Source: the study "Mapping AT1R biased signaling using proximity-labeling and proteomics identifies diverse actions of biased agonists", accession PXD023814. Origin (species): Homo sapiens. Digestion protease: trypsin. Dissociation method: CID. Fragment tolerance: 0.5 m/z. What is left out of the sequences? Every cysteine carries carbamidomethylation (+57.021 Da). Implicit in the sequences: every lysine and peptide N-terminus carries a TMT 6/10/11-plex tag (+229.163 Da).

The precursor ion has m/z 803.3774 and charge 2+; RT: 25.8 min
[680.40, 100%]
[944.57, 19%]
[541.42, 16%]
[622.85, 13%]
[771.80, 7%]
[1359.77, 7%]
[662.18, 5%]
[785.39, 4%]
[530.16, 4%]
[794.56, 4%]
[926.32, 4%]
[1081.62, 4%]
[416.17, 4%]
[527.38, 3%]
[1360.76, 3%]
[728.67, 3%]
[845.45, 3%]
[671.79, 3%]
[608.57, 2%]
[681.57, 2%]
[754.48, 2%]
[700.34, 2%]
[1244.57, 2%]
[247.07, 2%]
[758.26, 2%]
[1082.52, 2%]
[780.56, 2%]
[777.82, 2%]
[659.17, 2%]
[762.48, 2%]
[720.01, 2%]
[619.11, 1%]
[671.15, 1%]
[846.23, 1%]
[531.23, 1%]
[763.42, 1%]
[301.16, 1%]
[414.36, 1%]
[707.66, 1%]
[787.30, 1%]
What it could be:
1. QGDEVSVHYDPM (confidence 0.99)
Modifications: only the fixed ones
Formula: C66[13C]4H105N16[15N]O24S
Calculated monoisotopic mass: 1604.7344 Da
Precursor mass error: +3.7 ppm
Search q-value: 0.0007
Protein match: Methylcrotonoyl-CoA carboxylase subunit alpha, mitochondrial (MCCC1, Q96RQ3)
Precursor neutral mass: 1604.740 Da
Termini: one end was not made by the enzyme
Order not shown by the fragments: Q1-D3, E4-S6, P11-M12
Marked peaks: 247.07: y2 +PM, 662.18: y5 +HYD, 530.16: b3 +QGD, 845.45: b6 +EVS, 944.57: b7 +V, 1081.62: b8 +H, 541.42: b8^2, 1244.57: b9 +Y, 622.85: b9^2, 1359.77: b10 +D, 680.40: b10^2, 926.32: b7-H2O, 794.56: parent-H2O^2, 531.23: b3 13C, 1082.52: b8 13C, 1360.76: b10 13C